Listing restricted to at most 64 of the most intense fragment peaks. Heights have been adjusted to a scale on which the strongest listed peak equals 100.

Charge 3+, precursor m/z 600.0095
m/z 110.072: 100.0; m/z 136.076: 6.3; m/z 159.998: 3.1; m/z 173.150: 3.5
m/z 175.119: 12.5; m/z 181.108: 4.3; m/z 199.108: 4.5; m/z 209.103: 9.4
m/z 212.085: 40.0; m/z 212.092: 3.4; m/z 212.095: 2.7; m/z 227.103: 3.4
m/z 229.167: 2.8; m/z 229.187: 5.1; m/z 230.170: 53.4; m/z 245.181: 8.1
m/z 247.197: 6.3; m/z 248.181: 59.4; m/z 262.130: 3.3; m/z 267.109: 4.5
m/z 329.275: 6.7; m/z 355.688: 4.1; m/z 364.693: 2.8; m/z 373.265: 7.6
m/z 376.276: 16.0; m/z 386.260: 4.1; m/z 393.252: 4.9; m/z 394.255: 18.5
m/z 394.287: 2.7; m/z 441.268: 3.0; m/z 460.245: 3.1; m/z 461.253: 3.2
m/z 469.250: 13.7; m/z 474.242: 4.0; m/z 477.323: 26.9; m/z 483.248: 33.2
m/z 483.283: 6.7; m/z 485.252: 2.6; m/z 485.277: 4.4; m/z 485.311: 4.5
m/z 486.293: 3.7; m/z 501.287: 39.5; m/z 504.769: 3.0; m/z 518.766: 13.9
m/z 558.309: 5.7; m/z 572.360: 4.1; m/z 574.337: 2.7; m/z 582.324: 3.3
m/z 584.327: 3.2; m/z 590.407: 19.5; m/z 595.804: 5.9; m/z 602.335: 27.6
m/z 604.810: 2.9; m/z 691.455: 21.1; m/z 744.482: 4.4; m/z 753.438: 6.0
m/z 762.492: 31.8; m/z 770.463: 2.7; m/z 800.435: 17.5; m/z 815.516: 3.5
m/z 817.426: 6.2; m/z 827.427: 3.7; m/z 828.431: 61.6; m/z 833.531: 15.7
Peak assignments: y1 = 376.276, y2 = 477.323, y3 = 590.407, y4 = 691.455, y5 = 762.492, y6 = 833.531, b2 = 386.260, b3 = 501.287, b4 = 602.335, b6 = 828.431, b7++ = 483.248, b8++ = 518.766, b10++ = 604.810, y5-H2O = 744.482, y6-H2O = 815.516, b4-H2O = 584.327, b7-H2O++ = 474.242, b10-H2O++ = 595.804, a4 = 574.337, a6 = 800.435, internal HA-CO = 181.108, internal TP = 199.108, internal HA = 209.103, internal PE = 227.103, internal EH = 267.109, imm H = 110.072, intact tag = 230.170
Interpretation: (tmt)-GVDTPEHAATLTK(tmt)
Confidence: 99%
Elemental formula: C73[13C]8H134N18[15N]2O25 | Mass error: +1.6 ppm | Cleavages seen: 10 of 12 | Source protein: Tryptophan synthase beta chain (trpB, Q31L96)

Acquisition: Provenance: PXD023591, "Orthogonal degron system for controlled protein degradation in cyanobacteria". This one is from Synechococcus elongatus PCC 7942 = FACHB-805. Experimental condition: strain: PCC 7942; method: TMT labelling, nanoLC-MS/MS Q Exactive HF-X, HCD DDA; mixed conditions: uninduced, 2 h induced, 4 h induced degron system (3 replicates each). Enzyme used for proteolysis: trypsin.